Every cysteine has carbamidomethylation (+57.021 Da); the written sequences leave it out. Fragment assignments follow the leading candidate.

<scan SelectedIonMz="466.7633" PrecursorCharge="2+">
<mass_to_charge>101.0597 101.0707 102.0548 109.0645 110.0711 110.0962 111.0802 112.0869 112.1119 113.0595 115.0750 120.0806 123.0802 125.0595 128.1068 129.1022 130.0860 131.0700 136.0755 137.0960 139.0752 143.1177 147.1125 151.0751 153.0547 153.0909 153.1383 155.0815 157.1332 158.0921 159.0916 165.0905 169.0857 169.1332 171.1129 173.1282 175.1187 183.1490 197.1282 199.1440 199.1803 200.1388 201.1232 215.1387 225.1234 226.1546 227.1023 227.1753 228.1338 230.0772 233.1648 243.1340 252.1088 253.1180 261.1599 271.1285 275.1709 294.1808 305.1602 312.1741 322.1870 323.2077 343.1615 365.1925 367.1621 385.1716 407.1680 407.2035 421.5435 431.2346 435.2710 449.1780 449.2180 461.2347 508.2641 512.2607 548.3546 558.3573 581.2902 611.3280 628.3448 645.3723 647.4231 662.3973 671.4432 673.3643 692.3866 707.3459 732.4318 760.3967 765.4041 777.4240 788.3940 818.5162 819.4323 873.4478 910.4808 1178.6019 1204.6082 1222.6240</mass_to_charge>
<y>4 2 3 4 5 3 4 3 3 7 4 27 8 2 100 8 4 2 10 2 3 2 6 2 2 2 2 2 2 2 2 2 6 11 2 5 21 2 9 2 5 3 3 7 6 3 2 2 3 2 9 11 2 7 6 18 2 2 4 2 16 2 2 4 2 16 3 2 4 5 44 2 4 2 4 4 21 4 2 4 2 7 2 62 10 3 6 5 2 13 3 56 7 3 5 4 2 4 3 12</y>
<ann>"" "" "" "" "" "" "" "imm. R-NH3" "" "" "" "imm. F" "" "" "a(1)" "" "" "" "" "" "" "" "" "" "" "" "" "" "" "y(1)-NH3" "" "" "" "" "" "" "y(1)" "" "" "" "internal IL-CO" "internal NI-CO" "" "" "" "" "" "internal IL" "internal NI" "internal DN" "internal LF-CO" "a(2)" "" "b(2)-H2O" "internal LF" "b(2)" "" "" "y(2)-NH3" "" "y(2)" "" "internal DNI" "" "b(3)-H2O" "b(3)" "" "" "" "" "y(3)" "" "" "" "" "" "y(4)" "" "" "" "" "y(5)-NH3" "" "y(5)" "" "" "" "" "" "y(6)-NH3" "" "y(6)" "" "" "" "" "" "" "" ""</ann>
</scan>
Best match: (ac)-LDNILFR, 0.70
Measured neutral mass: 931.512 Da

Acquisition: Organism: Nicotiana benthamiana. Sample details: material: leaf nuclear fractions and isolated Cajal bodies; extract: fluorescence-activated sorted nuclei and particles, crosslink reversed; method: label-free, Orbitrap Exploris 480, top20 HCD; pooled peak list. The peptides result from digestion with trypsin. Multiply charged fragments may be listed at their singly charged m/z, since the data were charge-deconvoluted.